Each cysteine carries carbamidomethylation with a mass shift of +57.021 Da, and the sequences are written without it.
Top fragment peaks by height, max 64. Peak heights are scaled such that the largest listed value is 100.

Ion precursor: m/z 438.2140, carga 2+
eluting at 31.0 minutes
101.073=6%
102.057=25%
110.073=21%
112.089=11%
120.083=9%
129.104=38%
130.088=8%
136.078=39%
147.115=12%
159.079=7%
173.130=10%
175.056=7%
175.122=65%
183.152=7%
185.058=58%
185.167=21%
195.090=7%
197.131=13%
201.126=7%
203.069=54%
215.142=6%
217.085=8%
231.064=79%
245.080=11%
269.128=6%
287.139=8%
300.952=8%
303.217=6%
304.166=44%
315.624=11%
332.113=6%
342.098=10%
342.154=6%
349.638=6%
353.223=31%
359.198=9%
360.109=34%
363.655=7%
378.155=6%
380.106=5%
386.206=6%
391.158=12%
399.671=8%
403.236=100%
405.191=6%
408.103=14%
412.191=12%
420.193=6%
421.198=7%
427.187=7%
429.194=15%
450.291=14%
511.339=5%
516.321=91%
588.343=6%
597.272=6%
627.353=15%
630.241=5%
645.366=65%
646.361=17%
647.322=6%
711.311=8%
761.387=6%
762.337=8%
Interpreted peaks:
175.122 y1 +R
304.166 y2 +E
403.236 y3 +V
516.321 y4 +L
645.366 y5 +E
231.064 b2 +DD
360.109 b3 +E
287.139 y2-NH3
386.206 y3-NH3
627.353 y5-H2O
342.098 b3-H2O
203.069 a2
332.113 a3
217.085 int(DE-CO)
245.080 int(DE)
102.057 immonium E
112.089 immonium R-NH3
Candidates, best first:
#1 DDELVER (99%)
Modified residues: none; Elemental formula: C35H58N10O16; Calculated monoisotopic mass: 874.4032 Da; Error: +11.7 ppm; Share of listed intensity explained: 54%; From protein: Deoxyribose-phosphate aldolase (deoC, A0AAW9JNJ1); Protein's organism: Carnobacterium maltaromaticum; Residues the ladder does not order: none

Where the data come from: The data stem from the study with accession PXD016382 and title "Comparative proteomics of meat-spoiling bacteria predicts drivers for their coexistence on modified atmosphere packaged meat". Experimental condition: material: bacterial cells; medium: meat simulation medium; time: exponential growth phase. The sample was digested using trypsin. Instrument = Q Exactive HF-X; fragmentation = HCD.